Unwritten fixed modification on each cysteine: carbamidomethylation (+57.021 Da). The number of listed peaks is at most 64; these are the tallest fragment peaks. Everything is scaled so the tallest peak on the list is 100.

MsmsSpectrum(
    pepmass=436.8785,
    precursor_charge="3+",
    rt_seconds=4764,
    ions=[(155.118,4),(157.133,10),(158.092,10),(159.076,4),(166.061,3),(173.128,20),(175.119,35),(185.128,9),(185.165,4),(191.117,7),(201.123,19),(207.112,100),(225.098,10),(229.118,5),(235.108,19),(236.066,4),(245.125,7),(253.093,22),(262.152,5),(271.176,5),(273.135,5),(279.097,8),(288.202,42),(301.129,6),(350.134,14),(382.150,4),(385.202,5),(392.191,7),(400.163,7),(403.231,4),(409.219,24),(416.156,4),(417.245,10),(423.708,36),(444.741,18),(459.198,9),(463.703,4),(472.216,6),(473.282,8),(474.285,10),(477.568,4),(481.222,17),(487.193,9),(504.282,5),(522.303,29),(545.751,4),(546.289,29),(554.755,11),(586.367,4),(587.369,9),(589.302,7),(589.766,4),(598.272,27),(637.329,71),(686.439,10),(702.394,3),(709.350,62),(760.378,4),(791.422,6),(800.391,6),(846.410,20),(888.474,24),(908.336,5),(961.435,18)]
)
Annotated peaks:
m/z 175.119: y1 +R
m/z 288.202: y2 +L
m/z 417.245: y3 +E
m/z 546.289: y4 +E
m/z 709.350: y5 +Y
m/z 846.410: y6 +H
m/z 423.708: y6(2+)
m/z 961.435: y7 +D
m/z 481.222: y7(2+)
m/z 554.755: y8(2+) +F
m/z 598.272: y9(2+) +S
m/z 201.123: b2 +LS
m/z 158.092: y1-NH3
m/z 271.176: y2-NH3
m/z 472.216: y7-H2O(2+)
m/z 545.751: y8-H2O(2+)
m/z 173.128: a2
m/z 225.098: DH-CO internal
m/z 253.093: DH internal
m/z 273.135: HY-CO internal
m/z 301.129: HY internal
m/z 400.163: FDH internal
m/z 416.156: DHY internal
m/z 487.193: SFDH internal
ID: LSFDHYEELR
Match confidence: 0.99
PTMs: none | Elemental formula: C59H85N15O19 | Intensity explained: 47% | Stretches of unproven order: none
Further peaks fit a co-eluting peptide: AYDIFSR/2 at m/z 436.22, with b2 235.108, y2 262.152, b3 350.134, y3 409.219, y4 522.303, y5 637.329, y6 800.391

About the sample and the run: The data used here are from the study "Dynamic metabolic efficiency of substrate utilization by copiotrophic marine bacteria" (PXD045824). The study's record names Alteromonas macleodii and Ruegeria pomeroyi DSS-3. The sample: strain: DSS-3; material: cells; medium: acetate. The protease used was trypsin. The mass spectrometer was Orbitrap Fusion.